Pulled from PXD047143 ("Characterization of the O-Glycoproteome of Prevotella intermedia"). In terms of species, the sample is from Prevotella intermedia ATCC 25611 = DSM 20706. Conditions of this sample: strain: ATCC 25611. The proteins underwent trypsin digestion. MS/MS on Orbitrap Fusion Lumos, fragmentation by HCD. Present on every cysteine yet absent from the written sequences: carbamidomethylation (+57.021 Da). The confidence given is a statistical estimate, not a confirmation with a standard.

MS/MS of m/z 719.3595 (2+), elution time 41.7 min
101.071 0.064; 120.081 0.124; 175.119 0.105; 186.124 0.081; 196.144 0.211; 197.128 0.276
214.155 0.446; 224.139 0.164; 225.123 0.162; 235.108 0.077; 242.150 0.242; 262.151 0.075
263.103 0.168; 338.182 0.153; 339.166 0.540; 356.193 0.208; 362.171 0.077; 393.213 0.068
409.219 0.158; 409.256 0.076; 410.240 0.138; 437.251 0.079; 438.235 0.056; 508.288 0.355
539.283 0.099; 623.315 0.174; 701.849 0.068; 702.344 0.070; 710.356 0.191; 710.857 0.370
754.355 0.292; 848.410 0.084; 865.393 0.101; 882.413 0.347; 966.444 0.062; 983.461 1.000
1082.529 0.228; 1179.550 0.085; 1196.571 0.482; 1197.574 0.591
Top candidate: QLNVTQMDVFSR, probability 0.99
Calculated monoisotopic mass: 1436.7082 Da; Explained intensity: 80%; Protein: ATP-dependent Clp protease proteolytic subunit (clpP, A0A2M8M9X5); Measured neutral mass: 1436.704 Da; Residues the ladder does not order: Q1-L2
Fragment matches: 101.071 -> a(1), 120.081 -> immonium F, 175.119 -> y(1), 214.155 -> a(2), 224.139 -> b(2)-H2O, 225.123 -> b(2)-NH3, 235.108 -> internal-FS, 242.150 -> b(2), 262.151 -> y(2), 338.182 -> b(3)-H2O, 339.166 -> b(3)-NH3, 356.193 -> b(3), 362.171 -> internal-DVF, 409.219 -> y(3), 437.251 -> b(4)-H2O, 438.235 -> b(4)-NH3, 508.288 -> y(4), 539.283 -> b(5)-NH3, 623.315 -> y(5), 710.356 -> parent-H2O^2, 754.355 -> y(6), 865.393 -> y(7)-NH3, 882.413 -> y(7), 983.461 -> y(8), 1082.529 -> y(9), 1179.550 -> y(10)-NH3, 1196.571 -> y(10), 1197.574 -> y(10) isotope